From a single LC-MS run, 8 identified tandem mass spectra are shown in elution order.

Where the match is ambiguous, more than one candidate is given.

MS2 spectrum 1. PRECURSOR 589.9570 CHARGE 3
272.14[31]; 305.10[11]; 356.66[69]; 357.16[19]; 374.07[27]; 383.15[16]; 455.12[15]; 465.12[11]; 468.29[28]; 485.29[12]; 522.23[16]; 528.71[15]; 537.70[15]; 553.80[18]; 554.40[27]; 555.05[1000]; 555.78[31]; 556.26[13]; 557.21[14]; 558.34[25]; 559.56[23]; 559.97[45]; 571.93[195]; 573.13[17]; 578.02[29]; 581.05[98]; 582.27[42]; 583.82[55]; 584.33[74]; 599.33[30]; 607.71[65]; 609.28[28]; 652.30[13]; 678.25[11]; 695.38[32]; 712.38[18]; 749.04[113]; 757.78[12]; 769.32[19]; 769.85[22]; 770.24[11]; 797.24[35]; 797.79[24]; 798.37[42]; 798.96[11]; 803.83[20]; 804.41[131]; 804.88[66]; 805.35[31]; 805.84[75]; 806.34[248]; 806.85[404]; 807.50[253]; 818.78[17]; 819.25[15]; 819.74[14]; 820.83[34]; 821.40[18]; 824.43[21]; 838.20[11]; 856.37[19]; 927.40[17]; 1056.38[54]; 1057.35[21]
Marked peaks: 272.14 -> y2 +PR, 599.33 -> y5 +NGR, 356.66 -> y6++ +I, 609.28 -> b3 +(tmtpro)-C(cam)GS, 1056.38 -> b7, 749.04 -> b11++, 468.29 -> y4-NH3, 695.38 -> y6-NH3, 824.43 -> y7-NH3, 1057.35 -> b7 isotope
ID: (tmtpro)-C(cam)GSC(cam)SAEINGRPR
Posterior probability: 99%
Formula: C63[13C]7H119N23[15N]2O24S2
Precursor mass error: +0.8 ppm
Stretches of unproven order: C1-S3, C4-E7, N9-R11, P12-R13

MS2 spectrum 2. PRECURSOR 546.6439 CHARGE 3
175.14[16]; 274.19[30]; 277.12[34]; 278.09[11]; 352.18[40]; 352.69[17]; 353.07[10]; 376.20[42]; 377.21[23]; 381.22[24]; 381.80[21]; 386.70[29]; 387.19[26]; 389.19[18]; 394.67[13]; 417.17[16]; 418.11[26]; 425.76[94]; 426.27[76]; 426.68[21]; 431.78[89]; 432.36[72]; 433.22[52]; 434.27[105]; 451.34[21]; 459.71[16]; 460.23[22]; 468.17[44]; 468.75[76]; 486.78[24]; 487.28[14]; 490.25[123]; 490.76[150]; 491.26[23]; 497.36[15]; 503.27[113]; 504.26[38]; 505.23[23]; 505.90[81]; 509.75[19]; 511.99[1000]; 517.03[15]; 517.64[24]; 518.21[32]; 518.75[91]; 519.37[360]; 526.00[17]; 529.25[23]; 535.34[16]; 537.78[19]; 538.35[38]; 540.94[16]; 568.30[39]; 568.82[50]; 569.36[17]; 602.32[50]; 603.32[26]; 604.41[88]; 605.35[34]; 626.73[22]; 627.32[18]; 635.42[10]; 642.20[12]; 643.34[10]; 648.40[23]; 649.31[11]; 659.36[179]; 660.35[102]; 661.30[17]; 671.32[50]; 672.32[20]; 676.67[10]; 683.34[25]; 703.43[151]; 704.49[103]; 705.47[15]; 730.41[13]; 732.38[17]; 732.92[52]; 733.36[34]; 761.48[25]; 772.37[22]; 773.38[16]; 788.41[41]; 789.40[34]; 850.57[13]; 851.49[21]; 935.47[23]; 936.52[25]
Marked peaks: 274.19 -> y2 +VR, 503.27 -> y4 +ND, 602.32 -> y5 +V, 659.36 -> y6 +G, 788.41 -> y7 +E, 935.47 -> y8 +F, 604.41 -> b3 +(tmtpro)-TVV, 703.43 -> b4 +V, 425.76 -> b5++ +F, 490.76 -> b6++ +E, 518.75 -> b7++ +G, 568.30 -> b8++ +V, 504.26 -> y4 isotope, 603.32 -> y5 isotope, 605.35 -> b3 isotope, 660.35 -> y6 isotope
ID: (tmtpro)-TVVVFEGVNDVR
Posterior probability: 90%
Formula: C67[13C]7H121N17[15N]2O22
Precursor mass error: -0.6 ppm
Stretches of unproven order: T1-V3, N9-D10, V11-R12

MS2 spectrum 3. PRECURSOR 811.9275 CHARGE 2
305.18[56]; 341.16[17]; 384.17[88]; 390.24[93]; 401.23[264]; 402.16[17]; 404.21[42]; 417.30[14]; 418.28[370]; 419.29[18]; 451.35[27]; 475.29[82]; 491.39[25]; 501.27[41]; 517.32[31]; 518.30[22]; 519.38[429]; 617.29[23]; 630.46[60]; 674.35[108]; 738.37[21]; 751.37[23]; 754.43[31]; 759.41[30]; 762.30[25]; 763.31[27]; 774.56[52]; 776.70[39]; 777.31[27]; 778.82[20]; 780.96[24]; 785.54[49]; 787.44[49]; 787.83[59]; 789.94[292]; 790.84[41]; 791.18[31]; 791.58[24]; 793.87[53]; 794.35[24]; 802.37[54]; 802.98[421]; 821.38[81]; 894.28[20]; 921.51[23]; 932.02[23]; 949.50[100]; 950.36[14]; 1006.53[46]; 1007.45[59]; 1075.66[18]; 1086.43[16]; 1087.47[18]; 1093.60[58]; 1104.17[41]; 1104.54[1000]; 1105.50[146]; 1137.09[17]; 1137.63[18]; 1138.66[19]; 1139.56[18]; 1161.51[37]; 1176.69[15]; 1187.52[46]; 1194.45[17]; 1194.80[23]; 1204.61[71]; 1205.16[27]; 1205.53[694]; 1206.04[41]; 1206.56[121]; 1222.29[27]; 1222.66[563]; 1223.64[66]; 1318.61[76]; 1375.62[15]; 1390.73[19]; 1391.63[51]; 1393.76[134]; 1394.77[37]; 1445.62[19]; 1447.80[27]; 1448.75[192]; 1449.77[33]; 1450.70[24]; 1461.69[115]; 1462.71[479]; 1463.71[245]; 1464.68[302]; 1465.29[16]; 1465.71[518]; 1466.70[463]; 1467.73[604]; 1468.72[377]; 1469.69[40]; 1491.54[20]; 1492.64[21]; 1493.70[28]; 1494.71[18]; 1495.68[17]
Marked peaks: 401.23 -> y3 +PER, 617.29 -> y5 +SE, 674.35 -> y6 +G, 821.38 -> y7 +F, 1007.45 -> y8 +W, 1104.54 -> y9 +P, 1205.53 -> y10 +T, 418.28 -> b1 +(tmtpro)-L, 519.38 -> b2 +T, 949.50 -> b5 +PWF, 1006.53 -> b6 +G, 1093.60 -> b7 +S, 1222.66 -> b8 +E, 1448.75 -> b10 +PE, 384.17 -> y3-NH3, 1187.52 -> y10-H2O, 501.27 -> b2-H2O, 1204.61 -> b8-H2O, 390.24 -> a1, 491.39 -> a2, 774.56 -> a4, 802.98 -> p-H2O++, 402.16 -> y3 isotope, 419.29 -> b1 isotope, 950.36 -> b5 isotope, 1105.50 -> y9 isotope, 1223.64 -> b8 isotope, 1449.77 -> b10 isotope
ID: (tmtpro)-LTPWFGSEPER
Posterior probability: 99%
Formula: C69[13C]7H112N16[15N]2O21
Precursor mass error: -1.3 ppm
Stretches of unproven order: P9-E10

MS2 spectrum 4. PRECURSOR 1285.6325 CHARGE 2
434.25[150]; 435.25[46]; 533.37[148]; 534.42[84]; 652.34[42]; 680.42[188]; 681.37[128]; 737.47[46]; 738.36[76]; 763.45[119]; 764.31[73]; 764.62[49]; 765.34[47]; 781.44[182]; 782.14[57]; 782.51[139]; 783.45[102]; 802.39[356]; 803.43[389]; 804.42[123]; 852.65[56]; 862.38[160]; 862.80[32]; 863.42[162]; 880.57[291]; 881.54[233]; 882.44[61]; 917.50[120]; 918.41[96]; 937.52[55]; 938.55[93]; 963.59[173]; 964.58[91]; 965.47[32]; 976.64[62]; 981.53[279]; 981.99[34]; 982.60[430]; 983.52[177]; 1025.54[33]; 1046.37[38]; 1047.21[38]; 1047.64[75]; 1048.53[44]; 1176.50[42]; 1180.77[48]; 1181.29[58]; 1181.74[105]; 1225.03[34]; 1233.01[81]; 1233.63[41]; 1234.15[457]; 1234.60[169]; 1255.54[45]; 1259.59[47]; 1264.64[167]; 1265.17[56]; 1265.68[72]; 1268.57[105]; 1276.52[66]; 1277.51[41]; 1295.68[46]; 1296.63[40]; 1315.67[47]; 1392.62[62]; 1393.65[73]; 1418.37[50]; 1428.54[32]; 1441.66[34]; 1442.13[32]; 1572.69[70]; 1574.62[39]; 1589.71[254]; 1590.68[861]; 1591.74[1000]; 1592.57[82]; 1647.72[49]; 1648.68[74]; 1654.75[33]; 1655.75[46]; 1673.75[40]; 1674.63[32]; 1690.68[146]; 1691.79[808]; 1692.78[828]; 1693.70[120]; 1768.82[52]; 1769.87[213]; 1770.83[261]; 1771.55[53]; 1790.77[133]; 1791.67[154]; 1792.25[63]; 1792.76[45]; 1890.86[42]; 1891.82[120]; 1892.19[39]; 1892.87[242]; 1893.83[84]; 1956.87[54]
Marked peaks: 802.39 -> y7, 917.50 -> y8 +D, 1046.37 -> y9 +E, 1589.71 -> y14, 1690.68 -> y15 +T, 1890.86 -> y17 +TV, 434.25 -> b1 +(tmtpro)-E, 533.37 -> b2 +V, 680.42 -> b3 +F, 781.44 -> b4 +T, 880.57 -> b5 +V, 981.53 -> b6 +T, 1768.82 -> b13, 1259.59 -> y11-NH3, 1572.69 -> y14-NH3, 1673.75 -> y15-NH3, 763.45 -> b4-H2O, 862.38 -> b5-H2O, 963.59 -> b6-H2O, 652.34 -> a3, 852.65 -> a5, 435.25 -> b1 isotope, 764.31 -> b4-H2O isotope, 964.58 -> b6-H2O isotope, 1674.63 -> y15-NH3 isotope
ID: (tmtpro)-EVFTVTPTDTEEDWAAVAER
Posterior probability: 99%
Formula: C107[13C]7H173N25[15N]2O40
Precursor mass error: -0.2 ppm
Stretches of unproven order: P7-E11, W14-R20

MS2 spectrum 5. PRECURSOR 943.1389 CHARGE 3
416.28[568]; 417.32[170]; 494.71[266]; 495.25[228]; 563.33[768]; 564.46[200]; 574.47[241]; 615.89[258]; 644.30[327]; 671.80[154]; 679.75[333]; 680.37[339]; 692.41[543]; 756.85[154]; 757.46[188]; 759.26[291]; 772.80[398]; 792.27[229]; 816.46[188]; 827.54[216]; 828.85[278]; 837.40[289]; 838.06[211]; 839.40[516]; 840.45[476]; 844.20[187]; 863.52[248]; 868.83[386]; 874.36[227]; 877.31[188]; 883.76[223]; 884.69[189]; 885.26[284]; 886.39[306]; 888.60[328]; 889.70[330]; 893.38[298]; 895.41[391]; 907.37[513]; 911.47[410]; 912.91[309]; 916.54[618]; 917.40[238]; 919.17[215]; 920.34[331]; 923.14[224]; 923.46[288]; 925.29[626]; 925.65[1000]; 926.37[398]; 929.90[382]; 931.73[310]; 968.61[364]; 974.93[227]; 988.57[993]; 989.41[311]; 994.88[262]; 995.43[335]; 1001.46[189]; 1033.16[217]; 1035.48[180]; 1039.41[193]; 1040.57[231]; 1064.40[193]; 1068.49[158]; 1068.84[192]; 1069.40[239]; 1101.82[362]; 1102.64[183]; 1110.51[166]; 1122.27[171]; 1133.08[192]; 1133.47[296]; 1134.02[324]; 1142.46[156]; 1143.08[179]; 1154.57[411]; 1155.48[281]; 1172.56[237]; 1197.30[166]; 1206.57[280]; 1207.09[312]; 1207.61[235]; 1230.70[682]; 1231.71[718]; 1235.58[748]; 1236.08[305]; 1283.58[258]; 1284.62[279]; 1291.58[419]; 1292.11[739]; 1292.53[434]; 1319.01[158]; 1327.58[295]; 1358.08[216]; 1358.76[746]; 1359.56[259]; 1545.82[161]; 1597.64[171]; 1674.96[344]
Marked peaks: 416.28 -> y4, 563.33 -> y5 +F, 692.41 -> y6 +E, 839.40 -> y7 +F, 968.61 -> y8 +E, 1039.41 -> y9 +A, 1154.57 -> y10 +D, 1283.58 -> y11 +E, 1597.64 -> y15, 920.34 -> y17++ +LE, 574.47 -> b3 +(tmtpro)-GVL, 988.57 -> b7, 1230.70 -> b9 +LE, 1358.76 -> b11 +GA, 772.80 -> b13++ +DA, 837.40 -> b14++ +E, 895.41 -> b15++ +D, 995.43 -> b17++ +AE, 1068.84 -> b18++ +F, 1133.08 -> b19++ +E, 1206.57 -> b20++ +F, 1235.58 -> b21++ +G, 1292.11 -> b22++ +L, 417.32 -> y4 isotope, 564.46 -> y5 isotope, 989.41 -> b7 isotope, 1155.48 -> y10 isotope, 1359.56 -> b11 isotope
ID: (tmtpro)-GVLEEGVLEGADAEDAEFEFGLAR
Posterior probability: 99%
Formula: C118[13C]7H192N28[15N]2O44
Precursor mass error: +2.3 ppm
Stretches of unproven order: G1-L3, E4-V7, L8-E9, G10-A11, D12-A13, A23-R24

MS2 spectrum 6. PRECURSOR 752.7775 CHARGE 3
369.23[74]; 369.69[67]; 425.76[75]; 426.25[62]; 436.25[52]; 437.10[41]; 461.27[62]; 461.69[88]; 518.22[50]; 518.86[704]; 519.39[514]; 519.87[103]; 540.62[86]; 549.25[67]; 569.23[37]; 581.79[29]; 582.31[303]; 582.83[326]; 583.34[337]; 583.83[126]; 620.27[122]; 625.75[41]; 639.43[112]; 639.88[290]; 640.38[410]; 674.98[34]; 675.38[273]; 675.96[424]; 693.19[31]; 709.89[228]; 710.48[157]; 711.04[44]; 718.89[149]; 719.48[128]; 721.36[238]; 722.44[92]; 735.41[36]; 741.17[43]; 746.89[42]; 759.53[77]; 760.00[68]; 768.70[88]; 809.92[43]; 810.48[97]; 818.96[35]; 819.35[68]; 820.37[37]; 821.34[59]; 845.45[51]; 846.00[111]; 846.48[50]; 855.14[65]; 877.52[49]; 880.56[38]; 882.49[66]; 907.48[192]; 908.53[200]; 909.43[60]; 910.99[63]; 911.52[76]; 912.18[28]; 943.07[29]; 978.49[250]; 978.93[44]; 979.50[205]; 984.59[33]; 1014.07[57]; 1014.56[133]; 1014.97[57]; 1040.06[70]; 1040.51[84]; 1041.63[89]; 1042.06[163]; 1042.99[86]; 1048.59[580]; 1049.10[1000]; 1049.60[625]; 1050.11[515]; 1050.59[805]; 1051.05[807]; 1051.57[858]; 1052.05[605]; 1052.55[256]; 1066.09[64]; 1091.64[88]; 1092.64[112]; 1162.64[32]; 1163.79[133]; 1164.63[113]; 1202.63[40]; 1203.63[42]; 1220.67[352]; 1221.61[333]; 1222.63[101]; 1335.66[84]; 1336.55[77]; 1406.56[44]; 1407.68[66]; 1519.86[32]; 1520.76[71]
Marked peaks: 436.25 -> y3 +FNR, 549.25 -> y4 +L, 620.27 -> y5 +A, 721.36 -> y6 +T, 907.48 -> y8 +SV, 978.49 -> y9 +A, 1091.64 -> y10 +L, 1220.67 -> y11 +E, 1335.66 -> y12 +D, 1406.56 -> y13 +A, 1519.86 -> y14 +L, 461.69 -> b3++ +(tmtpro)-K(tmtpro)LA, 518.86 -> b4++ +D, 583.34 -> b5++ +E, 640.38 -> b6++ +L, 675.38 -> b7++ +A, 718.89 -> b8++ +S, 768.70 -> b9++ +V, 818.96 -> b10++ +T, 910.99 -> b12++ +AL, 984.59 -> b13++ +F, 1042.06 -> b14++ +N, 709.89 -> b8-H2O++, 810.48 -> b10-NH3++ or b10-H2O++, 846.00 -> b11-NH3++ or b11-H2O++, 722.44 -> y6 isotope, 1221.61 -> y11 isotope, 1336.55 -> y12 isotope
ID: (tmtpro)-K(tmtpro)LADELASVTALFNR
Posterior probability: 99%
Formula: C89[13C]14H172N22[15N]4O29
Precursor mass error: -1.2 ppm
Stretches of unproven order: none

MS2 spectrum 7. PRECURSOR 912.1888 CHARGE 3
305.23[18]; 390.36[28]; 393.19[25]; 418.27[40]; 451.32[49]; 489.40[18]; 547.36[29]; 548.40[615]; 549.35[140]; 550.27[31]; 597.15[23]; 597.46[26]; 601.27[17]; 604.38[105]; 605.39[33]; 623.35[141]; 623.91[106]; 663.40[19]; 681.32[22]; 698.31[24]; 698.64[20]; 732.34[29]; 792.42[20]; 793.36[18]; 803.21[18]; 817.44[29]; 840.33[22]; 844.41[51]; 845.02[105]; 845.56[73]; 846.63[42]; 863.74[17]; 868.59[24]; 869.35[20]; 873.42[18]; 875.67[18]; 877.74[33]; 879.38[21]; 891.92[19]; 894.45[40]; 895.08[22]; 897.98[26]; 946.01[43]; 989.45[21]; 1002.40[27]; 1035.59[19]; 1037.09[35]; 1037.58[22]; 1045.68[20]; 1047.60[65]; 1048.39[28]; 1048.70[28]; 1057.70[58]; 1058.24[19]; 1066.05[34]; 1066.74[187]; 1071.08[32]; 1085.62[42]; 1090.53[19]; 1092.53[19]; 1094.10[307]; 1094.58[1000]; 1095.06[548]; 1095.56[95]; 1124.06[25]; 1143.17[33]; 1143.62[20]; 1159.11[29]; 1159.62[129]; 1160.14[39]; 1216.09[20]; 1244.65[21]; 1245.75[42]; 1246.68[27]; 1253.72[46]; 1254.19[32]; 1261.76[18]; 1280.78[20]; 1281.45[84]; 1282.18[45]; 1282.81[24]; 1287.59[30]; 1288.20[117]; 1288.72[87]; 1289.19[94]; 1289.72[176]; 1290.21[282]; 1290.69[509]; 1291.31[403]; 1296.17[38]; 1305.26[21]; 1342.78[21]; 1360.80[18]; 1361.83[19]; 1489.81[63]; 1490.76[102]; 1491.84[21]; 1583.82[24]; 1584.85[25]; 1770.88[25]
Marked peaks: 451.32 -> y1 +K(tmtpro), 548.40 -> y2 +P, 663.40 -> y3 +D, 792.42 -> y4 +E, 1245.75 -> y8, 623.35 -> y8++, 1360.80 -> y9 +D, 1066.05 -> y16++, 1159.62 -> y18++ +AD, 418.27 -> b1 +(tmtpro)-I, 489.40 -> b2 +A, 604.38 -> b3 +D, 732.34 -> b4 +Q, 845.56 -> b5 +I, 1047.60 -> b7 +SD, 1261.76 -> b9 +TI, 1489.81 -> b11 +LD, 1094.58 -> b17++, 1342.78 -> y9-H2O, 1244.65 -> b9-NH3, 390.36 -> a1, 549.35 -> y2 isotope, 605.39 -> b3 isotope, 846.63 -> b5 isotope, 1246.68 -> y8 isotope
ID: (tmtpro)-IADQISDTILDALLREDPK(tmtpro)
Posterior probability: 99%
Formula: C108[13C]14H206N26[15N]4O39
Precursor mass error: +1.3 ppm
Stretches of unproven order: S6-D7, T8-I9, A12-R15

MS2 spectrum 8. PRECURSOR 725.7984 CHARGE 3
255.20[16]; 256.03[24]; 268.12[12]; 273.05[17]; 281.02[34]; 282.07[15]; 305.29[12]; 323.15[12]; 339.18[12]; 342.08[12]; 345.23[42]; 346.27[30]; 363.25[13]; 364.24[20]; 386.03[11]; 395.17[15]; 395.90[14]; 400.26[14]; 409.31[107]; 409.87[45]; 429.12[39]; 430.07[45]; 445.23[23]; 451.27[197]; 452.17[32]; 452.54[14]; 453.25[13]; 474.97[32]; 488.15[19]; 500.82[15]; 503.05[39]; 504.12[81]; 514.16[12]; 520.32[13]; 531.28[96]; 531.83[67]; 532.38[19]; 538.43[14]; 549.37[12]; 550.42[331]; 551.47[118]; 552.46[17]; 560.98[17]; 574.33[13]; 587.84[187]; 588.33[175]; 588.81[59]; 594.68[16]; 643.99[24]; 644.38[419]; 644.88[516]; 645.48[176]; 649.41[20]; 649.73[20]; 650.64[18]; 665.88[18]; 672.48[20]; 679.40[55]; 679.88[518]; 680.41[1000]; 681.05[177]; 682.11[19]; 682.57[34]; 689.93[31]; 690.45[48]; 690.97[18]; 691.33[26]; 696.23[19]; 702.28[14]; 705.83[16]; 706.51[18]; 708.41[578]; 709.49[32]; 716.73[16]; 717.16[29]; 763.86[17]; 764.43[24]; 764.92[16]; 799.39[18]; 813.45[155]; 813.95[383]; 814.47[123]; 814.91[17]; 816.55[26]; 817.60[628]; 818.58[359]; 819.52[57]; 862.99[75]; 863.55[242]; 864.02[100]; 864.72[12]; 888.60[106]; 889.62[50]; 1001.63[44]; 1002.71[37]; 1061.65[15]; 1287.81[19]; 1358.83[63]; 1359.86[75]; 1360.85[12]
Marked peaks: 451.27 -> y1 +K(tmtpro), 550.42 -> y2 +V, 649.41 -> y3 +V, 817.60 -> y5 +PA, 409.31 -> y5++, 888.60 -> y6 +A, 1001.63 -> y7 +I, 531.28 -> b7++, 587.84 -> b8++ +L, 644.88 -> b9++ +I, 1358.83 -> b10 +A, 680.41 -> b10++, 813.95 -> b13++ +PAV, 862.99 -> b14++ +V, 452.17 -> y1 isotope, 551.47 -> y2 isotope, 818.58 -> y5 isotope, 889.62 -> y6 isotope
ID: (tmtpro)-VM(ox)NLVALLIAPAVVK(tmtpro)
Posterior probability: 98%
Formula: C89[13C]14H181N19[15N]4O24S
Precursor mass error: +0.6 ppm
Stretches of unproven order: V1-L7, P11-A12

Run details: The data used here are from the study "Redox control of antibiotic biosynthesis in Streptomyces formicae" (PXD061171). The biological material was derived from Streptomyces formicae. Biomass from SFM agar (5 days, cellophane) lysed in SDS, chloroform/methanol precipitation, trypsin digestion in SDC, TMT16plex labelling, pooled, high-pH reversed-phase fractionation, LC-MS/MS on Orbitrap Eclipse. Sample details: material: whole-cell biomass; medium: SFM agar; time: 5 days growth. Protease for the digest: trypsin. Recorded with CID fragmentation (instrument: Orbitrap Eclipse). Expect fragment mass errors of up to 0.5 m/z.